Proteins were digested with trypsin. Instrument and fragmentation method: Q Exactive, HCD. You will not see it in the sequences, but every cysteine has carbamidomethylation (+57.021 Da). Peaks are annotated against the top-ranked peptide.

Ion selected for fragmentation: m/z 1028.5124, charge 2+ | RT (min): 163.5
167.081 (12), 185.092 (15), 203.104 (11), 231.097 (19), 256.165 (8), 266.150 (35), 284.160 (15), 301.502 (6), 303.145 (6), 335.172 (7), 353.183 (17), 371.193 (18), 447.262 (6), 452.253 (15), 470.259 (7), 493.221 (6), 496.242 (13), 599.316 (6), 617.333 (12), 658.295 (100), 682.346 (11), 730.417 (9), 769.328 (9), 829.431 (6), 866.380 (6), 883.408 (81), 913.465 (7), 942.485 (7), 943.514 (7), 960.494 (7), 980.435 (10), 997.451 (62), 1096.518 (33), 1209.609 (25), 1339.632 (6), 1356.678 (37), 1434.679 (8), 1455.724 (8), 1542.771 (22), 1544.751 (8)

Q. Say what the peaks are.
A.
| m/z | ion |
|---|---|
| 303.145 | y2 |
| 658.295 | y6 |
| 883.408 | y8 |
| 997.451 | y9 |
| 1096.518 | y10 |
| 1209.609 | y11 |
| 1356.678 | y12 |
| 1455.724 | y13 |
| 1542.771 | y14 |
| 913.465 | y17^2 |
| 231.097 | b2 |
| 960.494 | b9 |
| 769.328 | y7-17 |
| 866.380 | y8-17 |
| 980.435 | y9-17 |
| 1339.632 | y12-17 |
| 496.242 | b5-18 |
| 682.346 | b7-18 |
| 942.485 | b9-18 |
| 203.104 | a2 |
| 167.081 | int PS-18 |
| 185.092 | int PS |
| 266.150 | int PSV-18 |
| 284.160 | int PSV |
| 371.193 | int PSVS |
| 447.262 | int SVFL |
| 470.259 | int PSVSV |
| 617.333 | int PSVSVF |

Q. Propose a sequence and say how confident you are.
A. {"TEPSVSVFLVNPQPSNGHF": "99%"}

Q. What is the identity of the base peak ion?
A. The m/z 658.295 peak is y6, meaning the last 6 residues (PSNGHF), charge 1+.

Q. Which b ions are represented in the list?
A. b2 and b9.

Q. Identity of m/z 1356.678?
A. Peak m/z 1356.678 -> y12: the last 12 residues (FLVNPQPSNGHF), charge 1+.